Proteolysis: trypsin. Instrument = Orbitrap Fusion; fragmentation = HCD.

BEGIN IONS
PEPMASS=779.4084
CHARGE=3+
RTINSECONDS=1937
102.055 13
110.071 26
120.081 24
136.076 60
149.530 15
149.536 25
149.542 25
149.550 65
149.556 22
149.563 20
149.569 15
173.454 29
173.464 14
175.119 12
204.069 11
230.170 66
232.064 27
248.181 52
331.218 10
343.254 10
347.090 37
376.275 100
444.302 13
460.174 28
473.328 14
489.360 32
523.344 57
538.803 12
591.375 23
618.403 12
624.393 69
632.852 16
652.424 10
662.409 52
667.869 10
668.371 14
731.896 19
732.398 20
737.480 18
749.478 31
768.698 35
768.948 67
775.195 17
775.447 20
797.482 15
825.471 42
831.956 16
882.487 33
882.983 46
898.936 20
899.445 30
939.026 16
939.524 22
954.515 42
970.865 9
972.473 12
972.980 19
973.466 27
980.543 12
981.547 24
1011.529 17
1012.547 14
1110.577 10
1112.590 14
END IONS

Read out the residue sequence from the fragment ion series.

Precursor at m/z 779.4084 and 3+, hence neutral mass 2335.203 Da.

y series, C-terminal residue first, counted from water plus a proton (19.018):
y1 376.275: +357.257 = K(+229.16)
y2 523.344: +147.069 = F
y3 624.393: +101.049 = T
y4 737.480: +113.087 = L/I
y6 981.547: +244.067 = maybe D + E; order not shown
Taking the last y ion from MH+ leaves 1354.66 = an open gap

b ions in order from the N-terminus, measured from a proton (1.007):
b1 331.218: +330.211 = T with the terminal +229.16
b2 444.302: +113.084 = L/I
b3 591.375: +147.073 = F
b4 662.409: +71.034 = A
b5 825.471: +163.062 = Y
b6 954.515: +129.044 = E
b7 1011.529: +57.014 = G
b8 1112.590: +101.061 = T

Joining the ladders at b 1112.590 and y 981.547: 243.08 = maybe D + Q, or E + N, or G + W; order not shown

What the steps support is (+229.16)-TLFAYEGT{243.08}{244.067}LTFK(+229.16); they leave the rest open. Read L as L or I.

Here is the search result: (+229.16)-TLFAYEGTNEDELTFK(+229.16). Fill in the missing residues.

- NE: calculated 243.086, observed 243.08
- DE: calculated 244.070, observed 244.067
Total: 2335.199 Da calculated, 2335.203 Da from the precursor.

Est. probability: 0.99
Explained peaks:
102.055 → immonium E
120.081 → immonium F
136.076 → immonium Y
230.170 → cleaved tag
331.218 → b1
376.275 → y1
444.302 → b2
523.344 → y2
591.375 → b3
624.393 → y3
662.409 → b4
737.480 → y4
797.482 → a5
825.471 → b5
954.515 → b6
981.547 → y6
1011.529 → b7
1112.590 → b8